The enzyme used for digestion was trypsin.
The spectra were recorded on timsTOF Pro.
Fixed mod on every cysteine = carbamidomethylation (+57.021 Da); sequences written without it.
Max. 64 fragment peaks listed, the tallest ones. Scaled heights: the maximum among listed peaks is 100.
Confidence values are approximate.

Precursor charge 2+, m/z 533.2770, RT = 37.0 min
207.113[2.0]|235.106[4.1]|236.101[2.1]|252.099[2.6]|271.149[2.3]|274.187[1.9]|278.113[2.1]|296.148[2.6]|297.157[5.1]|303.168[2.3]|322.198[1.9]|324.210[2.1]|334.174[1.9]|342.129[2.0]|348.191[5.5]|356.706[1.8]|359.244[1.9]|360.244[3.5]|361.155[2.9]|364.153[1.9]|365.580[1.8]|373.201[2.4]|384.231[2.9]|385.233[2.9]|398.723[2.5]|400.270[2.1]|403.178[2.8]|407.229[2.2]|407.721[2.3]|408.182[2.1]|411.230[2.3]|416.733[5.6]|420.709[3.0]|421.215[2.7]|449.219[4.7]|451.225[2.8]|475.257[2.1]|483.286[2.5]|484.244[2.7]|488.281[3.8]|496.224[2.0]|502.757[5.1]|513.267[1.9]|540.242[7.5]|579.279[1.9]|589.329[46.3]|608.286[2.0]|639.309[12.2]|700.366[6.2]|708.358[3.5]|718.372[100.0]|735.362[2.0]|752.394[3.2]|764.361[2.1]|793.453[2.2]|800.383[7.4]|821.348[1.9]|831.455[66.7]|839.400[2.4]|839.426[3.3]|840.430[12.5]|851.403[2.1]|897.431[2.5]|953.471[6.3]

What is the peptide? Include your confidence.
1. AYIETEIAR | strong, 90%

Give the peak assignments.
a_2+ = 207.113, b_2+ = 235.106, b_3+ = 348.191, y_3+ = 359.244, y_7-H2O++ = 407.229, y_7-NH3++ = 407.721, y_4+ = 488.281, y_5+ = 589.329, y_6-H2O+ = 700.366, y_6+ = 718.372, y_7+ = 831.455
Likely also present: LNSIVDYSR (2+, m/z 533.78): y_4+ = 540.242, y_5+ = 639.309, y_6+ = 752.394, y_7+ = 839.426, y_8+ = 953.471